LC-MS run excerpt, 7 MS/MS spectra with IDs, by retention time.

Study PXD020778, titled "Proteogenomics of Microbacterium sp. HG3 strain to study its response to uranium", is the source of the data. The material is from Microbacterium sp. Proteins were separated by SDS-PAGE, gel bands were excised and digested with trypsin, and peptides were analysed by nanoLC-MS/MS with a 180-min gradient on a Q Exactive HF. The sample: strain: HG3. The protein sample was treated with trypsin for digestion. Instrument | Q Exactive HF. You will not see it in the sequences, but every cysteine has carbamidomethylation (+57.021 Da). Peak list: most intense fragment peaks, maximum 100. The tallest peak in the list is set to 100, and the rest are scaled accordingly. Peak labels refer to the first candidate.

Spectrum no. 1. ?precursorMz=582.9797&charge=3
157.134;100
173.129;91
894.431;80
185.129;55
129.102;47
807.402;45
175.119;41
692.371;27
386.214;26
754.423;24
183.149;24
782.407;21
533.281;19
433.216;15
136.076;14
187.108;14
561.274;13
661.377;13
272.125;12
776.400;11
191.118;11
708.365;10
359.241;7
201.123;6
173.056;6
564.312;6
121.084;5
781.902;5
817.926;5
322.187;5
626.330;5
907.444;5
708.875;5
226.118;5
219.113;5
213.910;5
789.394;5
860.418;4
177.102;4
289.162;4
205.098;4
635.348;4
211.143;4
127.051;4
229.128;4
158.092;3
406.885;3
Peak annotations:
175.119: y1 +R
289.162: y2 +N
433.216: y4 +GS
561.274: y6 +GA
860.418: y9 +GEL
708.365: y15^2
781.902: y16^2 +F
185.129: b2 +LA
158.092: y1-17
157.134: a2
Candidates: {"LAFGTAGLRGELGAGSNR": "90%"}

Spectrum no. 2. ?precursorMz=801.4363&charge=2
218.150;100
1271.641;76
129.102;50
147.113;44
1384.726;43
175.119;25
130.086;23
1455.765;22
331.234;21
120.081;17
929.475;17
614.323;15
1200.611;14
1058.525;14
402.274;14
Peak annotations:
147.113: y1 +K
218.150: y2 +A
331.234: y3 +I
402.274: y4 +A
614.323: b6
929.475: b9 +PFA
1058.525: b10 +E
1200.611: b12 +AA
1271.641: b13 +A
1384.726: b14 +I
1455.765: b15 +A
129.102: y1-18
130.086: y1-17
120.081: Imm-F
Candidates: {"LRDAGTPFAEAAAIAK": "90%"}

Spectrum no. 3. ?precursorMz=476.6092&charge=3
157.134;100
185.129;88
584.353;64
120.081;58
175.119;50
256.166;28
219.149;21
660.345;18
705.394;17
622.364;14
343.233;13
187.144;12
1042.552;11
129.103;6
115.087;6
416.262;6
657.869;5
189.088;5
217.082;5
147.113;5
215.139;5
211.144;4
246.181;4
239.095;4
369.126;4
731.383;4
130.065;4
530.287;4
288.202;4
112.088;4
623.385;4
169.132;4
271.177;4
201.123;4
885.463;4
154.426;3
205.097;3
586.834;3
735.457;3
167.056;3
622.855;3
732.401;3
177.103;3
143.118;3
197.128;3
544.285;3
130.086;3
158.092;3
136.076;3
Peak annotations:
175.119: y1 +R
288.202: y2 +L
416.262: y4 +GA
584.353: y6 +PA
530.287: y10^2
586.834: y11^2 +I
657.869: y13^2 +AA
185.129: b2 +LA
256.166: b3 +A
158.092: y1-17
271.177: y2-17
1042.552: y10-17
157.134: a2
177.103: int(GF-28)
205.097: int(GF)
112.088: Imm-R-17
120.081: Imm-F
Candidates: {"LAAIGFRDPAGALR": "99%"}

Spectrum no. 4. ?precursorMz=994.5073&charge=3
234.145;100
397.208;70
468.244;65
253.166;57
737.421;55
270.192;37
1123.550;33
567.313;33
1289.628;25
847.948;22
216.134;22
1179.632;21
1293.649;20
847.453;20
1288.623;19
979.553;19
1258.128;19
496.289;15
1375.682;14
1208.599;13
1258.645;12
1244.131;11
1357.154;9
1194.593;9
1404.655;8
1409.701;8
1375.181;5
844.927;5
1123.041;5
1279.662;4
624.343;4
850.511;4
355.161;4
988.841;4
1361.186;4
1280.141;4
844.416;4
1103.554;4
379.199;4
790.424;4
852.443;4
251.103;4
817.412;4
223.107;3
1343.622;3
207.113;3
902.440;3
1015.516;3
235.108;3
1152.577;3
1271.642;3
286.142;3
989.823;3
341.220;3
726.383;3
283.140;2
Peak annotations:
234.145: y2 +SK
397.208: y3 +Y
468.244: y4 +A
567.313: y5 +V
852.443: y8 +DGI
1015.516: y9 +Y
1288.623: y11 +WS
844.416: y14^2 +RKD
270.192: b2 +LR
496.289: b4 +PE
624.343: b5 +Q
737.421: b6 +L
850.511: b7 +I
979.553: b8 +E
1179.632: b10 +AE
847.453: b14^2
1123.041: b18^2
216.134: y2-18
379.199: y3-18
253.166: b2-17
1409.701: b24-17^2
988.841: parent-17^3
207.113: int(AY-28)
223.107: int(SY-28)
235.108: int(AY)
251.103: int(SY)
286.142: int(DGI)
341.220: int(GIVA)
355.161: int(PEQ)
847.948: b14^2 isotope
1289.628: y11 isotope
Candidates: {"LRPEQLIEAEDRKDWSYDGIVAYSK": "99%"}

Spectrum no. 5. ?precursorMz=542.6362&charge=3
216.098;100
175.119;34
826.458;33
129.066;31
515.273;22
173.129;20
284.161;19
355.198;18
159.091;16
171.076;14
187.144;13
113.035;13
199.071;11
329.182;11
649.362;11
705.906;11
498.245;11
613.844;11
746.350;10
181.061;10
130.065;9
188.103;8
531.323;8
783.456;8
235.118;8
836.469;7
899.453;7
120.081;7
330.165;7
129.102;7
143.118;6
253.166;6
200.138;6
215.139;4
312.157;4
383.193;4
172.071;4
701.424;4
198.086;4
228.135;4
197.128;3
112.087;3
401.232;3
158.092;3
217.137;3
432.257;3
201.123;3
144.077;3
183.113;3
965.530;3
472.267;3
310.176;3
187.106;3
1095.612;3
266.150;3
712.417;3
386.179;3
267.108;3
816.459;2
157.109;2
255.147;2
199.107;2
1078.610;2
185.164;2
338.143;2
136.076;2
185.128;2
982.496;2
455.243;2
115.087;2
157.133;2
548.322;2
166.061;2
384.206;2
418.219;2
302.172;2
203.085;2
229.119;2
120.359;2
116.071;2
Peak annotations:
175.119: y1 +R
418.219: y3 +GW
515.273: y4 +P
826.458: y7 +PTI
548.322: y9^2 +LR
613.844: y10^2 +M
649.362: y11^2 +A
705.906: y12^2 +L
216.098: b2 +TN
329.182: b3 +L
157.109: y1-18
158.092: y1-17
498.245: y4-17
965.530: y8-17
1078.610: y9-17
198.086: b2-18
199.071: b2-17
312.157: b3-17
383.193: b4-17
188.103: a2
157.133: int(LA-28)
185.128: int(LA)
187.144: int(TI-28)
197.128: int(TI-18)
199.107: int(PT)
200.138: int(NL-28)
203.085: int(AM)
215.139: int(TI)
228.135: int(NL)
401.232: int(MLR)
472.267: int(AMLR)
112.087: Imm-R-17
159.091: Imm-W
Candidates: {"TNLAMLRPTIPGWR": "99%"}

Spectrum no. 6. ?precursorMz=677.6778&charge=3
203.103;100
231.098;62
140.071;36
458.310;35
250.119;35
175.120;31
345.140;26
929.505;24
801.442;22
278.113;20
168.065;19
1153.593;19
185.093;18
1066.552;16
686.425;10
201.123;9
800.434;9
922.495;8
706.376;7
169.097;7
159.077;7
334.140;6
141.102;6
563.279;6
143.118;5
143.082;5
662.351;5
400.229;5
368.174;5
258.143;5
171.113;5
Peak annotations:
175.120: y1 +R
458.310: y4 +AVL
686.425: y6 +LD
801.442: y7 +D
929.505: y8 +Q
1066.552: y9 +H
1153.593: y10 +S
662.351: y12^2 +GL
231.098: b2 +TE
345.140: b3 +N
203.103: a2
143.118: int(GL-28)
171.113: int(GL)
201.123: int(LS)
250.119: int(NY-28)
258.143: int(LSG)
278.113: int(NY)
Candidates: {"TENYLSGLSHQDLDAVLR": "99%"}

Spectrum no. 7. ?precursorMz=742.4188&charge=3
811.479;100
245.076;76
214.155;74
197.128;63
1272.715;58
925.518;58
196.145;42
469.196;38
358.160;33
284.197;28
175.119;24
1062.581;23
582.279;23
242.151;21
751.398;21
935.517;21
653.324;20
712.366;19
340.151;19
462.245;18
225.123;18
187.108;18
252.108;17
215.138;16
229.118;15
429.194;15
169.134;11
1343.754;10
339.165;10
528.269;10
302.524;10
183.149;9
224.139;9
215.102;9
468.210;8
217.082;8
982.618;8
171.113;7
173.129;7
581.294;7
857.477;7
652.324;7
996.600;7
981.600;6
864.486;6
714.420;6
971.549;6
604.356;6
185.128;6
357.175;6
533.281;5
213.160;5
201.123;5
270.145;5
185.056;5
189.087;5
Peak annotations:
175.119: y1 +R
714.420: y7
811.479: y8 +P
925.518: y9 +N
1062.581: y10 +H
1272.715: y12 +PL
1343.754: y13 +A
242.151: b2 +QI
357.175: b3 +D
224.139: b2-18
225.123: b2-17
339.165: b3-18
340.151: b3-17
468.210: b4-18
469.196: b4-17
581.294: b5-18
582.279: b5-17
652.324: b6-18
751.398: b7-18
864.486: b8-18
935.517: b9-18
214.155: a2
171.113: int(AV)
185.128: int(LA)
201.123: int(ID-28)
213.160: int(VL)
217.082: int(DE-28)
229.118: int(ID)
245.076: int(DE)
252.108: int(HN)
284.197: int(LAV)
358.160: int(IDE)
429.194: int(DELA)
462.245: int(PLHN)
Candidates: {"QIDELAVLAPLHNPANLAGIR": "90%"}